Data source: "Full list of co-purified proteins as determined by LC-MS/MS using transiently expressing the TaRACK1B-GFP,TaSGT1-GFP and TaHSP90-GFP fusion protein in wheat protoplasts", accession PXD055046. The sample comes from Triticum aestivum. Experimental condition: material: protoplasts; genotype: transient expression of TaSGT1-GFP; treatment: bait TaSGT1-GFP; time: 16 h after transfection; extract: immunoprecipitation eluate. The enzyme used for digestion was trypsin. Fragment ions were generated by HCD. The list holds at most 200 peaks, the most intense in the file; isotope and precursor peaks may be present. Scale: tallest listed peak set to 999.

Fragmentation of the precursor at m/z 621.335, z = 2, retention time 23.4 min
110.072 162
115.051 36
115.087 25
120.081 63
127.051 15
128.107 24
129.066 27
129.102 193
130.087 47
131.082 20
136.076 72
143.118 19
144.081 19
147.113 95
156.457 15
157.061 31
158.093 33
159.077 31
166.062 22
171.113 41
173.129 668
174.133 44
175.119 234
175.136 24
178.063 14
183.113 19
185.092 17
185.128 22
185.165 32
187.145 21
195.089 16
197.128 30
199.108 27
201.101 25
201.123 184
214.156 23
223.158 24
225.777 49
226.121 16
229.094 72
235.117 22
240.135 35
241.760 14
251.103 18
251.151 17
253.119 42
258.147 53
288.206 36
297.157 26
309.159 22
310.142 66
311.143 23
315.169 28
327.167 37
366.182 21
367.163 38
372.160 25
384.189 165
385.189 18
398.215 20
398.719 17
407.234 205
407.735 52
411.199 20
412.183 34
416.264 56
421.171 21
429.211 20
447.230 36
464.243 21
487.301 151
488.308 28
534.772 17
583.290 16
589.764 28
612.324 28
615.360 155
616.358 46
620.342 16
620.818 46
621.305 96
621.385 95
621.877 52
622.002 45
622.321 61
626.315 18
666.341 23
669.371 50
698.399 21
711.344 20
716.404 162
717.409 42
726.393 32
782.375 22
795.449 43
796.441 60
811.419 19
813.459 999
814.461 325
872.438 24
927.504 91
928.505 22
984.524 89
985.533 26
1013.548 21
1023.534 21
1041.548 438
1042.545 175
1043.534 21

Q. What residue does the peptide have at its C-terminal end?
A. Residue: arginine (R).

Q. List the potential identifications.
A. SLGGNPTQAQLR (confident)

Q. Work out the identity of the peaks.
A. 813.459 [y7], 173.129 [a2], 1041.548 [y10], 814.461 [y7 isotope], 175.119 [y1], 407.234 [y7++], 201.123 [b2], 1042.545 [y10 isotope], 716.404 [y6], 615.360 [y5], 487.301 [y4], 927.504 [y8], 984.524 [y9], 229.094 [int(GGN)], 796.441 [y7-NH3], 416.264 [y3], 258.147 [b3], 407.735 [y7++ isotope], 616.358 [y5 isotope], 174.133 [a2 isotope], 795.449 [y7-H2O], 717.409 [y6 isotope], 171.113 [int(LG)], 327.167 [int(PTQ)], 115.051 [int(GG)], 288.206 [y2], 240.135 [b3-H2O], 412.183 [b5-NH3], 158.093 [y1-NH3], 488.308 [y4 isotope], 315.169 [b4], 612.324 [prec-H2O++], 199.108 [int(PT)], 985.533 [y9 isotope], 297.157 [b4-H2O], 309.159 [int(PTQ-H2O)], 928.505 [y8 isotope], 698.399 [y6-H2O], 1023.534 [y10-H2O], 429.211 [b5], 411.199 [b5-H2O], 143.118 [int(LG-CO)], 183.113 [b2-H2O]

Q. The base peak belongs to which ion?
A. Peak m/z 813.459 -> y7: the last 7 residues (PTQAQLR), charge 1+.

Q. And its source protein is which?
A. Calmodulin (CaM13-7A, A0A3B6RKI0), residues 40 to 51 (not unique: other genes encoding it, 2).